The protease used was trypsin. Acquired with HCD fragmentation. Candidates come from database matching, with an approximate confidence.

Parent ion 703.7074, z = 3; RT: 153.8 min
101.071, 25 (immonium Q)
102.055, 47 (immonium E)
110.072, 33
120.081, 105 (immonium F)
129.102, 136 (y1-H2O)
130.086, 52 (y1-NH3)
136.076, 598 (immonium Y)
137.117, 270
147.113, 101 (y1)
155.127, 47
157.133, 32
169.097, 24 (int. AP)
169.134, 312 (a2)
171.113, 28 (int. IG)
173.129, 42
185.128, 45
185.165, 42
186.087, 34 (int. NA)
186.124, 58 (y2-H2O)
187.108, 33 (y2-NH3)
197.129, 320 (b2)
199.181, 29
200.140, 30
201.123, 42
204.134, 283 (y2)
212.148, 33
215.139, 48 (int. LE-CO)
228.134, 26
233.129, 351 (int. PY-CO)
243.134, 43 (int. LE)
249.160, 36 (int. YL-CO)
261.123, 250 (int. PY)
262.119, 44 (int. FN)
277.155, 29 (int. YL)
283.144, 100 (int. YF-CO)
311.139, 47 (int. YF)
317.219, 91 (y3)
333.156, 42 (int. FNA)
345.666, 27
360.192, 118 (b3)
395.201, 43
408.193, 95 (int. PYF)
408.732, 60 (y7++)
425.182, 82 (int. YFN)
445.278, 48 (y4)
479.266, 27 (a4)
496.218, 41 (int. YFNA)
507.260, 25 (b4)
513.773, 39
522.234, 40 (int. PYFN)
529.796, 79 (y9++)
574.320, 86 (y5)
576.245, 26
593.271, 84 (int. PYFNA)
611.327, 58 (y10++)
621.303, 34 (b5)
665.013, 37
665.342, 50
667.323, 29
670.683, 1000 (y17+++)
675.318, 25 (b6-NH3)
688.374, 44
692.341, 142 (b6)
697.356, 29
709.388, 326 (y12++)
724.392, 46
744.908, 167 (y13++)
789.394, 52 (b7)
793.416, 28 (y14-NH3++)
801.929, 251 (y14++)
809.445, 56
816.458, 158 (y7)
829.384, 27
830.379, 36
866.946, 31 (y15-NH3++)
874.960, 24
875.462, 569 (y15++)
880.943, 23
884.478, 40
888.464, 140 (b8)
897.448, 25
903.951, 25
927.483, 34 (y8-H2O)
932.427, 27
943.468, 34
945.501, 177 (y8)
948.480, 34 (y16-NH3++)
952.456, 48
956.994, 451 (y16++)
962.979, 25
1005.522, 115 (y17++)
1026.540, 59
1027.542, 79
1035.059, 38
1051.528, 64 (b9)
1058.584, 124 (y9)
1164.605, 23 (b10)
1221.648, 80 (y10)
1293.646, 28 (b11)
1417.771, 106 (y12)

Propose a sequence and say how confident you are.
VPYFNAPVYLENKEQIGK - 0.99